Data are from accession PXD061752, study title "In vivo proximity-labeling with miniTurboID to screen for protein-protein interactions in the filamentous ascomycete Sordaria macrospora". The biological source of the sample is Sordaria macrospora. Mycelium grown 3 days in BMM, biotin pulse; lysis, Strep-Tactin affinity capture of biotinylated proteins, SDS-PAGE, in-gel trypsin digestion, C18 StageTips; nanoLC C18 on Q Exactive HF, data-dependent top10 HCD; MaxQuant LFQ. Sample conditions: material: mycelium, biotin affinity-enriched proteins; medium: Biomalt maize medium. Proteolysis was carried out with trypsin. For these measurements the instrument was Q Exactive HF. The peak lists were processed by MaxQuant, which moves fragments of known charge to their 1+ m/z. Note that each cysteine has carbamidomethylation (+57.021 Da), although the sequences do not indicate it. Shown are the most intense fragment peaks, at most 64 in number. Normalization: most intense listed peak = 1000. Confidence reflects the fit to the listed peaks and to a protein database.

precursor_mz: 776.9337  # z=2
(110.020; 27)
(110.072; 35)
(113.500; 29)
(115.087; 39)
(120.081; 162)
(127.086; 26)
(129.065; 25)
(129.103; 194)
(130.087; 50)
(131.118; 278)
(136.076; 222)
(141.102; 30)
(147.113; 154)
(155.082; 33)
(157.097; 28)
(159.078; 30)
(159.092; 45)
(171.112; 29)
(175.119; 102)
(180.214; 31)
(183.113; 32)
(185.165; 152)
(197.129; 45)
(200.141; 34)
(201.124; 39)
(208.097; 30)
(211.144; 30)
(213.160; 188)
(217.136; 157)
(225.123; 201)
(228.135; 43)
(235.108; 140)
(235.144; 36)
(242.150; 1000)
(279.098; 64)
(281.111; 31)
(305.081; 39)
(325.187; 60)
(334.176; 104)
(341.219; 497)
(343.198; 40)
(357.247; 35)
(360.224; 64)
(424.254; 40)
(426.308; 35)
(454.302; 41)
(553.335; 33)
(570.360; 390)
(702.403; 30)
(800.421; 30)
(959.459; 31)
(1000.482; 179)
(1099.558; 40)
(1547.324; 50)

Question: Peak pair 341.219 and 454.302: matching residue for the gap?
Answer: The residue mass of leucine or isoleucine (L/I) is 113.084, which matches the gap of 113.083.

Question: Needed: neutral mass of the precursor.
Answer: 1551.853 Da. Working: subtract the proton mass 1.00728 from the m/z, then multiply by 2.

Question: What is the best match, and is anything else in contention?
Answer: LQVLVAEDDPINVK
Posterior probability: 99%

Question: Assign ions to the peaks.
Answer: 147.113 -> y1, 360.224 -> y3, 570.360 -> y5, 800.421 -> y7, 1000.482 -> y9, 1099.558 -> y10, 242.150 -> b2, 341.219 -> b3, 454.302 -> b4, 129.103 -> y1-18, 130.087 -> y1-17, 343.198 -> y3-17, 553.335 -> y5-17, 225.123 -> b2-17, 426.308 -> a4, 171.112 -> internal-VA, 185.165 -> internal-VL-28, 200.141 -> internal-QV-28, 211.144 -> internal-PI, 213.160 -> internal-VL, 228.135 -> internal-QV, 325.187 -> internal-PIN, 424.254 -> internal-PINV

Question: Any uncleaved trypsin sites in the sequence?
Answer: There are none.

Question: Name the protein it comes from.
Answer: Uncharacterized protein (SMACR_03470, A0A8S8ZVP4), residues 1382 to 1395.

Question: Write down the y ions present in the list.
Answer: y1, y3, y5, y7, y9 and y10.

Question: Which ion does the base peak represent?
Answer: m/z 242.150 corresponds to b2, i.e. the first 2 residues (LQ), charge 1+.